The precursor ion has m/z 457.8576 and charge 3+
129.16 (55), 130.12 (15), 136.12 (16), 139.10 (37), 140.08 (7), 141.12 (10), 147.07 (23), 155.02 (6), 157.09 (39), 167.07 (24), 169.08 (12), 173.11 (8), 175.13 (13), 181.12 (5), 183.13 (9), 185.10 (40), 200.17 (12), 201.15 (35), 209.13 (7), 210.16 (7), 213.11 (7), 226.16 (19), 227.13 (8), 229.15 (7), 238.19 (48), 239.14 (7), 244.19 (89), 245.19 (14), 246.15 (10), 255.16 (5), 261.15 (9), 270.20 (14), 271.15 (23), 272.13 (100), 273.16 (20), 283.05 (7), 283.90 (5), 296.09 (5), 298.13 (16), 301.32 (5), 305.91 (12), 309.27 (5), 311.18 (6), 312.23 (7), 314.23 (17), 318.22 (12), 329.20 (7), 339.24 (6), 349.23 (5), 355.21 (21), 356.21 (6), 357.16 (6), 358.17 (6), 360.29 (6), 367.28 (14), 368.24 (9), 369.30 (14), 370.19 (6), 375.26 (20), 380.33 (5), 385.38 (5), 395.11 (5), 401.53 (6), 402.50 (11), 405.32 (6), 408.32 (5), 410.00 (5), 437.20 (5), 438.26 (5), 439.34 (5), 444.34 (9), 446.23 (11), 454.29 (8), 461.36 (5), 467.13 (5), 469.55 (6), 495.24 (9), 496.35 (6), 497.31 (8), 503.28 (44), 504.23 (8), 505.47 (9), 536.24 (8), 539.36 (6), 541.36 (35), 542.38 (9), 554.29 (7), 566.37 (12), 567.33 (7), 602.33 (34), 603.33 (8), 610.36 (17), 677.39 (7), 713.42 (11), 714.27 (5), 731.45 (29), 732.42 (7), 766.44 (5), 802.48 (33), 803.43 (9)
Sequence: S(+79.97)PAEAKS(+79.97)PAEPK, probability 99%
Mods: phosphorylation on S1 and phosphorylation on S7
Calculated mass: 1370.5520 Da
Mass error: -0.8 ppm
Cleavages seen: 6 of 11
Protein: Neurofilament heavy polypeptide (Nefh, P19246)
Position in protein: 571-582
Precursor neutral mass: 1370.551 Da
Order not fixed by the main ion series: P2-A5, K6-S7, A9-E10
Fragment matches: 147.07 = y1, 244.19 = y2, 444.34 = y4, 541.36 = y5, 402.50 = y11^3, 536.24 = b5, 129.16 = y1-18, 226.16 = y2-18, 610.36 = y6-98, 305.91 = y6-98^2, 505.47 = y10-98^2, 167.07 = b2-98, 238.19 = b3-98, 438.26 = b5-98, 566.37 = b6-98, 367.28 = b7-98^2 or b4-98, 542.38 = y5+i

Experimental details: Organism(s): Mus musculus. Acquisition instrument: Orbitrap Fusion Lumos. Fragments were measured at unit resolution, so match them within 0.5 m/z.